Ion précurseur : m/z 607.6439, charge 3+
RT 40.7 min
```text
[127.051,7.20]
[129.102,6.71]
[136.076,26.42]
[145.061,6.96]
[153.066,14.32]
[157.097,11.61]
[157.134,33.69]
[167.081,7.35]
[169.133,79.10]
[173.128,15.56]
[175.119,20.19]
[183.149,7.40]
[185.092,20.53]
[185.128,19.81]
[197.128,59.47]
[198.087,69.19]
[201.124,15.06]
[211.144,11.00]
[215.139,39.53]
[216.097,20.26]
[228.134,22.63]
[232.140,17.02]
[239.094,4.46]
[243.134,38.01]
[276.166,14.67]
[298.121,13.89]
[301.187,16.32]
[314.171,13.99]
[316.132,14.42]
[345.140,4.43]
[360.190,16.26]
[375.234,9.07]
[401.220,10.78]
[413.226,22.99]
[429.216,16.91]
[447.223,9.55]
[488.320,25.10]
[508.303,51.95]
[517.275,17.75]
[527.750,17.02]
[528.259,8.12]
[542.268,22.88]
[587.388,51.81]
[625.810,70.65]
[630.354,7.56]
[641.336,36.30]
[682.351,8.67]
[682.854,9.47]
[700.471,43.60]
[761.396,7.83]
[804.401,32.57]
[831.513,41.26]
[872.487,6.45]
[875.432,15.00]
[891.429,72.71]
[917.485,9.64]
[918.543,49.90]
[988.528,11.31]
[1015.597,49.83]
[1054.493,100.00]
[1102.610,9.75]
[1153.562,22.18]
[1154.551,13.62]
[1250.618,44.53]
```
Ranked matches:
1) GSAIELPVYSYVEHTR [99%]
Mods: none
Monoisotopic mass: 1819.9105 Da
Observed mass: 1819.910 Da
Order not shown by the fragments: G1-S2, I4-E5
Explained peaks: 1054.493 = y8 | 891.429 = y7 | 625.810 = y10++ | 198.087 = b3-H2O | 1250.618 = y10 | 641.336 = y5 | 804.401 = y6 | 136.076 = immonium Y | 413.226 = y3 | 542.268 = y4 | 1153.562 = y9 | 216.097 = b3 | 175.119 = y1 | 527.750 = y8++ | 360.190 = internal-PVY | 276.166 = y2 | 314.171 = internal-AIE | 447.223 = internal-PVYS | 682.854 = y11++ iso1 | 682.351 = y11++ | 127.051 = b2-H2O | 145.061 = b2

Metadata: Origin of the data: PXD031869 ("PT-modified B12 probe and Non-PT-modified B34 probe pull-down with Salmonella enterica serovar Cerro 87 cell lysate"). The sample was taken from Salmonella enterica subsp. enterica serovar Cerro. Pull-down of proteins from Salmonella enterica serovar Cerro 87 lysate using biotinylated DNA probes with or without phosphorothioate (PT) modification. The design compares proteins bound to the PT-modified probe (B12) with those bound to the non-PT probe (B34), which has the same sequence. The sample was digested using trypsin. Run on Q Exactive.